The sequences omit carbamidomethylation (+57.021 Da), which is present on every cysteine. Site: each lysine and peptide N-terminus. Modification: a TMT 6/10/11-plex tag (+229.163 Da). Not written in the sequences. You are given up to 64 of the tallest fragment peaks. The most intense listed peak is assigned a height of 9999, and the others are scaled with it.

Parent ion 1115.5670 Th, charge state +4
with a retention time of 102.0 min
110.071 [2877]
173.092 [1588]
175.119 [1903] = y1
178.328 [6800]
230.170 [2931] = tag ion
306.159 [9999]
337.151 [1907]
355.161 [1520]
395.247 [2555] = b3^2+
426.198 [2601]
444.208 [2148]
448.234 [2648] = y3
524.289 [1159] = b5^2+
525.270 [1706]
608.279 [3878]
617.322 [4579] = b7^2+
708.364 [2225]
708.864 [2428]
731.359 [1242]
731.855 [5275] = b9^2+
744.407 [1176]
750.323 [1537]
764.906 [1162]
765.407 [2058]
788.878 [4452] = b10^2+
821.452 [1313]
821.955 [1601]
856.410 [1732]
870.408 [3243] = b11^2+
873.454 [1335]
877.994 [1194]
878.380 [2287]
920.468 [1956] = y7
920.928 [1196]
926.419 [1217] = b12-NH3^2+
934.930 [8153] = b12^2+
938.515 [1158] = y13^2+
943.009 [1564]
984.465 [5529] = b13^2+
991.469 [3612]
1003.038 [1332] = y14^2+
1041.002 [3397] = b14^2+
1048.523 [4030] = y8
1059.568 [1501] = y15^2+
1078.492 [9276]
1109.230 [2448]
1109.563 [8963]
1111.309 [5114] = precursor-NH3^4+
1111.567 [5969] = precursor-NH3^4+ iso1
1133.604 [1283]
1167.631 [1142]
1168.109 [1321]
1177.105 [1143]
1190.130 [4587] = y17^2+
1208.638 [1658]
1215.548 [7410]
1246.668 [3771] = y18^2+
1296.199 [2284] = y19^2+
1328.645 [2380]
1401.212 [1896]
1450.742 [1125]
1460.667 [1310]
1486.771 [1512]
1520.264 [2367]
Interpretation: SKDEEADNDNYEVLFNLEELKLDQPFIDCIR
Posterior probability: 99%
Modified residues: only the fixed ones; Elemental formula: C188[13C]12H311N44[15N]3O65S; Precursor mass error: -2.7 ppm; Share of listed intensity explained: 42%; Bond coverage: 16 of 30; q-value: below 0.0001; From protein: Prolyl endopeptidase-like (PREPL, Q4J6C6); Observed mass: 4458.239 Da; Stretches of unproven order: S1-D3, A6-D7, N8-D9, F15-N16, E19-D23, P25-D28, C29-I30

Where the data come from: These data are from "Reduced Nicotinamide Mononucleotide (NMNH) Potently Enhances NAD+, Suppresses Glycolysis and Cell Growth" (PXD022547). In terms of species, the sample is from Homo sapiens. The sample: material: cultured cells. Proteins were proteolysed with trypsin. Tandem mass spectra were obtained on Orbitrap Fusion Lumos by means of HCD fragmentation.